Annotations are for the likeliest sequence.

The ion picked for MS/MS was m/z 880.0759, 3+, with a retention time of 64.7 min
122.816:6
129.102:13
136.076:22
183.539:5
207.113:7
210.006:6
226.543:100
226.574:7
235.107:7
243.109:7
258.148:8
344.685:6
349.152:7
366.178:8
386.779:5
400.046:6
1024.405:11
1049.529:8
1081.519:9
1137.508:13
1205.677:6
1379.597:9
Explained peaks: imm Y = 136.076, y9 = 1024.405, y12 = 1379.597, y19++ = 1081.519, int(SAV) = 258.148, b2 = 235.107, b3 = 349.152, a2 = 207.113
ID: YANQSSAVFYKEILNTM[Oxidation]DEGEGR [60%]

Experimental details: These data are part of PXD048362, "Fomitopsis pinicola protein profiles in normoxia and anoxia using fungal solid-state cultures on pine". Sample origin: Fomitopsis pinicola. The digesting enzyme was trypsin. Spectra from Orbitrap Exploris 480.